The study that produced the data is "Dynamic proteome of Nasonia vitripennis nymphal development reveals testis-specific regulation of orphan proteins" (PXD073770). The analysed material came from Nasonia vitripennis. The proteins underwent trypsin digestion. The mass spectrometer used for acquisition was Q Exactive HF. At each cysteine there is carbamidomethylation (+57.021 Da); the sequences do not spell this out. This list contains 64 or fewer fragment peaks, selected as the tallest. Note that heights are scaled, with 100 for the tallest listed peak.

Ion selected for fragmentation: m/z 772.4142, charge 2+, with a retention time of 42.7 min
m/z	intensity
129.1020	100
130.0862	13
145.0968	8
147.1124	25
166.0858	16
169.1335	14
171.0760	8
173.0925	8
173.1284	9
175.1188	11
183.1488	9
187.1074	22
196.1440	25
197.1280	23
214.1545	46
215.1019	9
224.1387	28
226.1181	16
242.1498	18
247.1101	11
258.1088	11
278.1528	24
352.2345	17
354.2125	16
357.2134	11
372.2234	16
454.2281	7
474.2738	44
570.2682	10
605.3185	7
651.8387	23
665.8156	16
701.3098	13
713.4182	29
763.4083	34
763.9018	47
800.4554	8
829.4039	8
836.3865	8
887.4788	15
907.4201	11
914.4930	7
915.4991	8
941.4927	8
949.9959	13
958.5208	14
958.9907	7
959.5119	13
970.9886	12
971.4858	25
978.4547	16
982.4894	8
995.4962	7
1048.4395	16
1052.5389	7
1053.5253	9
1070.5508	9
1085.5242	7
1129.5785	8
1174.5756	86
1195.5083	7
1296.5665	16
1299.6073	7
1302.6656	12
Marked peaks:
147.11: y1
278.15: y2
474.27: y4
605.32: y5
836.39: y7
907.42: y8
978.45: y9
1174.58: y11
1302.67: y12
651.84: y12²⁺
242.15: b2
1070.55: b10
129.10: y1-H2O
130.09: y1-NH3
224.14: b2-H2O
352.23: b3-H2O
1052.54: b10-H2O
1053.53: b10-NH3
214.15: a2
763.41: precursor-H2O²⁺
763.90: precursor-NH3²⁺
169.13: internal PV-CO
197.13: internal PV
570.27: internal PVAACA
Peptide: QIKPVAACAMPVMK [99%]
Chemical formula: C67H118N18O17S3
Explained intensity: 57%
Backbone bonds with an ion: 9 of 13
Measured neutral mass: 1542.814 Da
Order not shown by the fragments: Q1-I2, P4-V5, C8-A9, P11-V12